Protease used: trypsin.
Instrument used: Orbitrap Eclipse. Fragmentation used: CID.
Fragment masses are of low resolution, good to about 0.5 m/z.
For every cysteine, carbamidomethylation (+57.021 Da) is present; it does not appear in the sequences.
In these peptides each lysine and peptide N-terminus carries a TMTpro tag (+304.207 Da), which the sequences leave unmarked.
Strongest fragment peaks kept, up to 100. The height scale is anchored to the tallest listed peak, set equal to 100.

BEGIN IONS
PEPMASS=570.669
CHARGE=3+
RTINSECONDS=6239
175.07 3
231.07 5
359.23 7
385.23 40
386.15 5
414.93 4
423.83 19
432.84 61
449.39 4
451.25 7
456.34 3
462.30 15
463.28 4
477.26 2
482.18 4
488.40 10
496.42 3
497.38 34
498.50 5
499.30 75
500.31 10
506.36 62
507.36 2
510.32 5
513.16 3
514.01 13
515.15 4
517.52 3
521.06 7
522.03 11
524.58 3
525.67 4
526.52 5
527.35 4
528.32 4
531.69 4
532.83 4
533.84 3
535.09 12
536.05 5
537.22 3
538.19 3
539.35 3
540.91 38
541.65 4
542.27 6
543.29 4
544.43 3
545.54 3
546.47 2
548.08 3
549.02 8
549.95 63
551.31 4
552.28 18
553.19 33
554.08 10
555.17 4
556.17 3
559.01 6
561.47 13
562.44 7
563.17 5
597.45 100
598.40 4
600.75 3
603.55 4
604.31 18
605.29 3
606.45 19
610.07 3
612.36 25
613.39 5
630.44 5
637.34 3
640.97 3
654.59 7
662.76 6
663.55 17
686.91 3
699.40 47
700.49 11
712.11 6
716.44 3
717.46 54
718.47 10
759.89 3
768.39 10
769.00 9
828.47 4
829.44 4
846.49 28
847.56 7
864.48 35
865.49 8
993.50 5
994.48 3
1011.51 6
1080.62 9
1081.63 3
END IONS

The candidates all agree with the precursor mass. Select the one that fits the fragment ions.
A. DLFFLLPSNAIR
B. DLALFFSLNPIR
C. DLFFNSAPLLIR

B, DLALFFSLNPIR. The number of matched b and y ions is 4 for A, 15 for B and 5 for C.

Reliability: confident
Matched peaks: 597.45 b8-H2O 2+, 499.30 y4, 549.95 b7 2+, 506.36 b6 2+, 432.84 b5 2+, 717.46 b4, 699.40 y6, 385.23 y3, 540.91 b7-H2O 2+, 864.48 b5, 497.38 y8 2+, 846.49 y7, 612.36 y5, 423.83 y7 2+, 606.45 b8 2+, 604.31 b3, 663.55 b9 2+, 700.49 y6 isotope, 500.31 y4 isotope, 768.39 b11 2+, 718.47 b4 isotope, 488.40 y8-H2O 2+, 1080.62 b7-H2O, 865.49 b5 isotope, 847.56 y7 isotope, 1011.51 b6, 993.50 y8, 613.39 y5 isotope, 386.15 y3 isotope, 605.29 b3 isotope, 175.07 y1, 1081.63 b7-H2O isotope, 994.48 y8 isotope